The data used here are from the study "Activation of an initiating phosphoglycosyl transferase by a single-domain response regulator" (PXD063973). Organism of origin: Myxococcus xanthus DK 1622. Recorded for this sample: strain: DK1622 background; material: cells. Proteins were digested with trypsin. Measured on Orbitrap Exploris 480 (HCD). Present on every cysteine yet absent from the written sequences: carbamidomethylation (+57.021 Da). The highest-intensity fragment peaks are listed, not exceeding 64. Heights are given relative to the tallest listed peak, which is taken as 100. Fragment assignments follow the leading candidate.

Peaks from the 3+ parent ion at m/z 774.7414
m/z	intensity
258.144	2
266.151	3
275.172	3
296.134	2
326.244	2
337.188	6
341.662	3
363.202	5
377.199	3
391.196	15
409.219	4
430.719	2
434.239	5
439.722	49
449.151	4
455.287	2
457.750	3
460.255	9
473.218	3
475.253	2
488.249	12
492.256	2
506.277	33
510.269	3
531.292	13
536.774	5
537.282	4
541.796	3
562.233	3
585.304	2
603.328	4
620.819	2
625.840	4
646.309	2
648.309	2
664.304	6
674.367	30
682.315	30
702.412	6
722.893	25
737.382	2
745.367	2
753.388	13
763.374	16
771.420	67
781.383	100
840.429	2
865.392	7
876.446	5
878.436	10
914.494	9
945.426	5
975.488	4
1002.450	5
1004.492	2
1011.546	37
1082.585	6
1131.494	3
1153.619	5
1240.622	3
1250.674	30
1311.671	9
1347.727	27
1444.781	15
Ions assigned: 275.172 -> y2 +QK | 475.253 -> y4 +AE | 702.412 -> y6 +VK | 914.494 -> y8 +PD | 457.750 -> y8^2 | 1011.546 -> y9 +P | 506.277 -> y9^2 | 1082.585 -> y10 +A | 541.796 -> y10^2 | 1153.619 -> y11 +A | 1250.674 -> y12 +P | 625.840 -> y12^2 | 1347.727 -> y13 +P | 674.367 -> y13^2 | 1444.781 -> y14 +P | 722.893 -> y14^2 | 771.420 -> y15^2 +P | 296.134 -> b3 +HAS | 409.219 -> b4 +L | 510.269 -> b5 +T | 682.315 -> b7 +GD | 341.662 -> b7^2 | 781.383 -> b8 +V | 391.196 -> b8^2 | 878.436 -> b9 +P | 439.722 -> b9^2 | 975.488 -> b10 +P | 488.249 -> b10^2 | 536.774 -> b11^2 +P | 585.304 -> b12^2 +P | 1240.622 -> b13 +A | 620.819 -> b13^2 | 1311.671 -> b14 +A | 753.388 -> b16^2 +PP | 258.144 -> y2-17 | 492.256 -> b5-18 | 664.304 -> b7-18 | 763.374 -> b8-18 | 430.719 -> b9-18^2 | 266.151 -> int(PPA) | 337.188 -> int(PPAA) | 363.202 -> int(PPPA) | 434.239 -> int(PPPAA) | 460.255 -> int(PPPPA) | 531.292 -> int(PPPPAA)
ID: HASLTGDVPPPPAAPPDVKAEQK
Confidence: 99%
Modified residues: none
Monoisotopic mass: 2321.2016 Da
Matched intensity: 91%
Bonds covered: 16 of 22
Precursor neutral mass: 2321.202 Da
Residues the ladder does not order: H1-S3, G6-D7, V18-K19, A20-E21, Q22-K23